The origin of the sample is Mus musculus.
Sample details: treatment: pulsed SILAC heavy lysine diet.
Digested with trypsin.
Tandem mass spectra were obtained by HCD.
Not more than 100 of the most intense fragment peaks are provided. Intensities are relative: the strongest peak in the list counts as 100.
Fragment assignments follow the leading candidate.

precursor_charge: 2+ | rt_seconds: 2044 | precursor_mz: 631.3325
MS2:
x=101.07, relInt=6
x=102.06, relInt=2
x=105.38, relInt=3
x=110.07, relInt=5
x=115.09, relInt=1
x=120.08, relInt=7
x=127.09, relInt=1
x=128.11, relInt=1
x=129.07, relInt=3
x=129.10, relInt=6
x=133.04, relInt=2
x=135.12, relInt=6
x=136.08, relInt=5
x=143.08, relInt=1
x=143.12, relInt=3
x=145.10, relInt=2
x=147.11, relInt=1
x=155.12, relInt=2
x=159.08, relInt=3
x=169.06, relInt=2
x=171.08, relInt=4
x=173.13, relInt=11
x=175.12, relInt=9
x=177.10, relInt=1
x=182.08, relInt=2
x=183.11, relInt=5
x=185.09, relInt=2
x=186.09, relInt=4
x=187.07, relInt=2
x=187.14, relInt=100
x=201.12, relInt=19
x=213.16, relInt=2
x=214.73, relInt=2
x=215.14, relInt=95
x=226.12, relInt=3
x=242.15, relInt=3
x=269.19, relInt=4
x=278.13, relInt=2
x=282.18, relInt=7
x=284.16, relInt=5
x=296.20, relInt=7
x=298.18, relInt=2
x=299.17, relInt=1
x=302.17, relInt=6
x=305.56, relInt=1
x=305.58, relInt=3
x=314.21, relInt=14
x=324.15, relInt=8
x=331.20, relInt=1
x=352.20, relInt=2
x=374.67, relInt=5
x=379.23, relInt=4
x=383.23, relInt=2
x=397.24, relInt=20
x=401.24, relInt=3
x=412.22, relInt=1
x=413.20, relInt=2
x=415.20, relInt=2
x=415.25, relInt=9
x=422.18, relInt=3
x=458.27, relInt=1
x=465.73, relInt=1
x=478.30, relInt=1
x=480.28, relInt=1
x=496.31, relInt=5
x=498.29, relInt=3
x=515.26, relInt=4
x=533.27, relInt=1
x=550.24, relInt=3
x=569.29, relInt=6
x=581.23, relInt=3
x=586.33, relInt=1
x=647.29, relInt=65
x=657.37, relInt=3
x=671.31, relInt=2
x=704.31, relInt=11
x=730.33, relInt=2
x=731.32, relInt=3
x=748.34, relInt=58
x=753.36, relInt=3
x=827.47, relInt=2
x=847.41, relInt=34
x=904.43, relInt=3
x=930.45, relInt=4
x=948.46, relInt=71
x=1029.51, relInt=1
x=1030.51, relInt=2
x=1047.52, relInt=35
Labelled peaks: 175.12 = y1; 278.13 = y2; 422.18 = y4; 550.24 = y5; 647.29 = y6; 324.15 = y6²⁺; 748.34 = y7; 374.67 = y7²⁺; 847.41 = y8; 948.46 = y9; 1047.52 = y10; 215.14 = b2; 314.21 = b3; 415.25 = b4; 730.33 = y7-H2O; 731.32 = y7-NH3; 415.20 = y8-H2O²⁺; 930.45 = y9-H2O; 465.73 = y9-H2O²⁺; 1029.51 = y10-H2O; 515.26 = y10-H2O²⁺; 296.20 = b3-H2O; 397.24 = b4-H2O; 496.31 = b5-H2O; 187.14 = a2; 173.13 = internal VT-CO; 183.11 = internal VT-H2O; 186.09 = internal QG; 201.12 = internal VT; 213.16 = internal LV; 226.12 = internal PQ; 284.16 = internal TVT-H2O; 298.18 = internal VTP; 302.17 = internal TVT; 401.24 = internal VTVT; 101.07 = Imm-Q
Suggested sequence: TLVTVTPQGSCR
Probability correct: 99%
Theoretical neutral mass: 1260.6496 Da
Taxon: Mus musculus
Residues the ladder does not order: T1-L2, G9-S10